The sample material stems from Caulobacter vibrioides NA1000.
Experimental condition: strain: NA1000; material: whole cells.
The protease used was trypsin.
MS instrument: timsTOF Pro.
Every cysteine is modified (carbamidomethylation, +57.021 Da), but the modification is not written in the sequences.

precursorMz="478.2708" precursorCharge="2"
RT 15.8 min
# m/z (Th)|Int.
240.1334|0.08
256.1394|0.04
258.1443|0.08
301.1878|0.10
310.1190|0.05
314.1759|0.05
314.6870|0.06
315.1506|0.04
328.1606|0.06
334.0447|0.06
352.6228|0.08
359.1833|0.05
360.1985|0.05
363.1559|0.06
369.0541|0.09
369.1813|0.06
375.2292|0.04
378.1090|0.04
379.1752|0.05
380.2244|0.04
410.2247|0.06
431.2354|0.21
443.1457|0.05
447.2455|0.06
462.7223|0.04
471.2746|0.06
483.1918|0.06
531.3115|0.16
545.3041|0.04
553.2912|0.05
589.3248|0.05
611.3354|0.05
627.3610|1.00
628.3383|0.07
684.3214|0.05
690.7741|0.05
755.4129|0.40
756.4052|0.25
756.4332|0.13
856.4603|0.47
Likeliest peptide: VTGAPVAQGR
ID confidence: 99%
Mods: none | Elemental formula: C40H70N14O13 | Mass error: +2.5 ppm | Share of listed intensity explained: 51% | Bond coverage: 6 of 9 | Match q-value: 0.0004 | From protein: TonB-dependent receptor (CCNA_00700, A0A0H3C632) | Protein positions: 524-533 | Observed mass: 954.527 Da | Residues whose order the peaks leave open: P5-V6, Q8-R10
Peak identities: 360.1985 = y3, 431.2354 = y4, 627.3610 = y6, 755.4129 = y8, 856.4603 = y9, 258.1443 = b3, 240.1334 = b3-H2O